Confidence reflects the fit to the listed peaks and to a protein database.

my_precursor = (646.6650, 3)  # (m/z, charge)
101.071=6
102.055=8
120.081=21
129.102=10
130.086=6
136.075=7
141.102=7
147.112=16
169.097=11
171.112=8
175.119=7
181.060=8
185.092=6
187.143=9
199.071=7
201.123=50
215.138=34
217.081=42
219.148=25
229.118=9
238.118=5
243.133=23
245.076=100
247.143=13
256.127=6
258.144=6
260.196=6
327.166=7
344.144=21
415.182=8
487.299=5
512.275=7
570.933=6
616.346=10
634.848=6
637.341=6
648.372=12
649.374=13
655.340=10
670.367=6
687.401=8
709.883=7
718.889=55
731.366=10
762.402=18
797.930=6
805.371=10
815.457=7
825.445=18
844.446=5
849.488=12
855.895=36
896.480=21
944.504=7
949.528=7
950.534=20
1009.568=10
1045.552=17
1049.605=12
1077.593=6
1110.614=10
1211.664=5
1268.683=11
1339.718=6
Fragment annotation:
Imm-E	102.055
y1-H2O	129.102
y1-NH3	130.086
internal-PA-CO	141.102
y1	147.112
internal-PA	169.097
internal-VA	171.112
internal-SP	185.092
internal-TI-CO	187.143
internal-EV-CO	201.123
internal-TI	215.138
a2	217.081
internal-EV	229.118
internal-ASP-H2O	238.118
internal-EL	243.133
b2	245.076
internal-ASP	256.127
y2-H2O	258.144
internal-ASPA	327.166
b3	344.144
b4	415.182
y12 2+	634.848
y5	655.340
y13 2+	670.367
y14-H2O 2+	709.883
y14 2+	718.889
y15 2+	762.402
y16 2+	797.930
y7	825.445
y8	896.480
y9	1009.568
y10	1110.614
y11	1211.664
y12	1268.683
y13	1339.718
Candidates:
1. DEVASPAGTTIAGIHELEK | high, 99%
Elemental formula: C83H136N22O31; Precursor mass error: -0.5 ppm; Bond coverage: 13 of 18
Another precursor seems to contribute: VFTEQAENLLK [z=2] - b2 247.143, y2 260.196, y6 687.401, b7 805.371, y7 815.457, y8 944.504, y9 1045.552

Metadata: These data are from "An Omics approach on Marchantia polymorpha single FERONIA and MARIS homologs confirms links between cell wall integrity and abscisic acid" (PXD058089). The material is from Marchantia polymorpha. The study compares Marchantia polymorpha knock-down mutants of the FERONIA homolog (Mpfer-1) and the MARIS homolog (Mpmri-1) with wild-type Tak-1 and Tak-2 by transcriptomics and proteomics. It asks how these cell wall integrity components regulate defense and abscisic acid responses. Conditions of this sample: run type: fraction series; material: thallus with rhizoids; pooled conditions: Tak-1, Tak-2, Mpfer-1, Mpmri-1; extract: strong cation exchange fractionation; fraction: SCX fraction 5. Protein cleavage by trypsin. Precursors were fragmented using HCD; instrument: Q Exactive Plus.